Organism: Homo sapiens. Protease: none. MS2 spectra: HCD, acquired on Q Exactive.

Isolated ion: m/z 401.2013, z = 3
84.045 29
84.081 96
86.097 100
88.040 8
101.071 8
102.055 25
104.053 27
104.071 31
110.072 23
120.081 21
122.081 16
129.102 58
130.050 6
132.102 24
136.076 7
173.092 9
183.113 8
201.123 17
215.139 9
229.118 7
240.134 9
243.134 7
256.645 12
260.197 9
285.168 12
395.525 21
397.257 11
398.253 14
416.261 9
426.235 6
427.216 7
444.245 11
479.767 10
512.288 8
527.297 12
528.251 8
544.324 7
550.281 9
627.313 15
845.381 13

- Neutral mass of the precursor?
  The neutral mass is 1200.582 Da, from (m/z − 1.00728) × 3.

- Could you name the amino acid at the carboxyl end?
  Leucine or isoleucine [L/I].

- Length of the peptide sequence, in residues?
  Length: 10 residues.

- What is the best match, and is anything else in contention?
  KEVSMDDHKL [secure, 99%]

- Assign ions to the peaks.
  84.045 = immonium E-H2O; 84.081 = immonium K-NH3; 86.097 = immonium L/I; 88.040 = immonium D; 102.055 = immonium E; 104.053 = immonium M; 110.072 = immonium H; 132.102 = y1; 201.123 = int EV-CO; 229.118 = int EV; 240.134 = b2-H2O; 256.645 = y4^2+; 260.197 = y2; 395.525 = precursor-NH3^3+; 397.257 = y3; 426.235 = b4-H2O; 427.216 = b4-NH3; 444.245 = b4; 512.288 = y4; 627.313 = y5; 845.381 = y7